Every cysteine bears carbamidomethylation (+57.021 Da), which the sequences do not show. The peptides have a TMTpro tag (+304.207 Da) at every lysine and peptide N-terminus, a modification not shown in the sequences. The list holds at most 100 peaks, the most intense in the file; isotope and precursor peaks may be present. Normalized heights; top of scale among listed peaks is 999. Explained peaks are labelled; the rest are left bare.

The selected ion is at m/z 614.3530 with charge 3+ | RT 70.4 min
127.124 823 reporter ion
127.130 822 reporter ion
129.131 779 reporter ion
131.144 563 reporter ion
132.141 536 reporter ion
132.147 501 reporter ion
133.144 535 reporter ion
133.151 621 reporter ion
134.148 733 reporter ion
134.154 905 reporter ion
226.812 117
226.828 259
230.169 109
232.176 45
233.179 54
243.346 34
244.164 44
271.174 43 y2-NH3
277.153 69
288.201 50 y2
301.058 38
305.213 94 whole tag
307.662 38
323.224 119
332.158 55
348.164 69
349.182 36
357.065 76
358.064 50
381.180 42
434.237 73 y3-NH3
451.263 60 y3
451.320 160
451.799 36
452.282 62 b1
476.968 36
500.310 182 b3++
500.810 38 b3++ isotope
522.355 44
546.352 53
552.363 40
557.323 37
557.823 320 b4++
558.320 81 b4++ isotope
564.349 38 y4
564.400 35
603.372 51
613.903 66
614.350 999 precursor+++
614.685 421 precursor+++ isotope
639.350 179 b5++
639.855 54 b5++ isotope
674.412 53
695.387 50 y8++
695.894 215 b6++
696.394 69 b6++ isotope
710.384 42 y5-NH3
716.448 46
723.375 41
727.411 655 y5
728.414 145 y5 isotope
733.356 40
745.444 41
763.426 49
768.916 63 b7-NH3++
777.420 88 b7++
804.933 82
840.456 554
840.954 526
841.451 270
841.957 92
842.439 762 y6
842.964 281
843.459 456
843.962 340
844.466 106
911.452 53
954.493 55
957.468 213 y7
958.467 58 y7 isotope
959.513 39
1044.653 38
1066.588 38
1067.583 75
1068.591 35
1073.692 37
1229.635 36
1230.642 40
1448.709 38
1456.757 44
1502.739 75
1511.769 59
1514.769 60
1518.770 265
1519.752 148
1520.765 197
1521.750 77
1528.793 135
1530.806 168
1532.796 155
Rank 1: FKN(+0.98)DYLYLR
ID confidence: 99%
Other possibilities: none close
Chemical formula: C75[13C]14H135N15[15N]4O22 | Theoretical neutral mass: 1840.0380 Da | Share of listed intensity explained: 64% | Bond coverage: 7 of 8 | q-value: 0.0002 | Protein: Protein GrpE (grpE, Q6MGQ3) | Location: 34-42 | Precursor neutral mass: 1840.037 Da | Order taken from the database: L8-R9

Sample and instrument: Proteins were proteolysed with trypsin. Source instrument: Orbitrap Fusion Lumos.